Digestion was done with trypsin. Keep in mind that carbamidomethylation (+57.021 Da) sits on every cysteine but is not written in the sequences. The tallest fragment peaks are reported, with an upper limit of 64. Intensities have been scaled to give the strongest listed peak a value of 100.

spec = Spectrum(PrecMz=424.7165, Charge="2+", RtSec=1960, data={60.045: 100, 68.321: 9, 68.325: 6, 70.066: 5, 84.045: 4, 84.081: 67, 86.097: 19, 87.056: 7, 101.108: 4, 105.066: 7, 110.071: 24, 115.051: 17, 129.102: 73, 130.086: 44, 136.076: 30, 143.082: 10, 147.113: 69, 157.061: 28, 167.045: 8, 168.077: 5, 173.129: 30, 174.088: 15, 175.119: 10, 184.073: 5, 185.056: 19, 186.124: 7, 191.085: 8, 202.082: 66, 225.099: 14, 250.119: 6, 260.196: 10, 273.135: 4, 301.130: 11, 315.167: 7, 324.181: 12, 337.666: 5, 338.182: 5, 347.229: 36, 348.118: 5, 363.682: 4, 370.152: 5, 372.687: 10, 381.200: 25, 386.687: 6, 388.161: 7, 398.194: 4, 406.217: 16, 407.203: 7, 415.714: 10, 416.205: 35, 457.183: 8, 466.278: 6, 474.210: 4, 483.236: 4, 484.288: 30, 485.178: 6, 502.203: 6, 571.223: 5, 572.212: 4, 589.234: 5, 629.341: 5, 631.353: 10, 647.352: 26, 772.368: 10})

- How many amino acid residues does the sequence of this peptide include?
  7 amino acid residues.

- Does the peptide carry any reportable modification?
  Modifications to report: none.

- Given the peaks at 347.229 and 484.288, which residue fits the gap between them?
  Observed 137.059, residue mass 137.059, matched to histidine (H).

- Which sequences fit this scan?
  SNYHSLK
Confidence: 0.99

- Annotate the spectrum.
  [(147.113, "y1"), (260.196, "y2"), (347.229, "y3"), (484.288, "y4"), (647.352, "y5"), (324.181, "y5²⁺"), (381.200, "y6²⁺"), (202.082, "b2"), (502.203, "b4"), (589.234, "b5"), (129.102, "y1-H2O"), (130.086, "y1-NH3"), (466.278, "y4-H2O"), (629.341, "y5-H2O"), (372.687, "y6-NH3²⁺"), (184.073, "b2-H2O"), (185.056, "b2-NH3"), (348.118, "b3-NH3"), (485.178, "b4-NH3"), (571.223, "b5-H2O"), (572.212, "b5-NH3"), (60.045, "a1"), (174.088, "a2"), (474.210, "a4"), (415.714, "parent-H2O²⁺"), (416.205, "parent-NH3²⁺"), (225.099, "int HS"), (273.135, "int YH-CO"), (301.130, "int YH"), (338.182, "int HSL"), (370.152, "int YHS-H2O"), (388.161, "int YHS"), (84.081, "K-NH3 immonium"), (86.097, "L/I immonium"), (87.056, "N immonium"), (101.108, "K immonium"), (110.071, "H immonium"), (136.076, "Y immonium")]

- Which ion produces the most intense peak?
  Peak m/z 60.045 -> a1: the first residue (S), charge 1+, minus CO.

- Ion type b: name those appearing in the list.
  b2, b4 and b5.

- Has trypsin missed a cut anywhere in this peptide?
  No missed cleavages.